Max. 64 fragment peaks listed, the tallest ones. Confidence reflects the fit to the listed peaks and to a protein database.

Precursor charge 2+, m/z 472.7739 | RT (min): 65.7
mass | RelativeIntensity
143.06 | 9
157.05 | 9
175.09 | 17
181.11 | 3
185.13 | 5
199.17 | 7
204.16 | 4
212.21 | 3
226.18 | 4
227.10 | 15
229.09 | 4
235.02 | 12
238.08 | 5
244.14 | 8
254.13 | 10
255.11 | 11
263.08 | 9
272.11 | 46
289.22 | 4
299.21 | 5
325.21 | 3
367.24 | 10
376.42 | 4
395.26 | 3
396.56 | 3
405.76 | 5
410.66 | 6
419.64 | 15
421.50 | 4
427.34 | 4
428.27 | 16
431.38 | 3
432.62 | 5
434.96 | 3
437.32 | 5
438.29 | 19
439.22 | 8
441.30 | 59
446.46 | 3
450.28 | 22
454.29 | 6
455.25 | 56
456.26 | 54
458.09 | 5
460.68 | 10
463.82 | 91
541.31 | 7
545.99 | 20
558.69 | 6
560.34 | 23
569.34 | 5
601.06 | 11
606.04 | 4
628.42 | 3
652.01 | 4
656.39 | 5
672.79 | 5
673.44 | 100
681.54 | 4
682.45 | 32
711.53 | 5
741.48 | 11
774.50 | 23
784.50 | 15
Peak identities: 673.44 y6+; 463.82 p-H2O++; 272.11 b2+; 560.34 y5+; 774.50 y7+; 428.27 y4-NH3+ or b7++; 741.48 b6+; 367.24 b3-H2O+; 254.13 b2-H2O+; 143.06 a1+; 244.14 a2+; 656.39 y6-NH3+; 299.21 y3-H2O+; 204.16 y2+; 427.34 y4-H2O+; 628.42 b5+
Peptide: [Carbamidomethyl]-LTIDKINA
Posterior probability: 0.75
Neutral mass: 943.533 Da

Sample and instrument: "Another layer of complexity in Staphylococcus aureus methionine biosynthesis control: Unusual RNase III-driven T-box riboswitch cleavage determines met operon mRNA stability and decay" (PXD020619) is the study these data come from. organism=Staphylococcus aureus subsp. aureus str. Newman. Digestion of the proteins employed trypsin. Precursors were fragmented using CID. Fragments were measured at unit resolution, so match them within 0.5 m/z.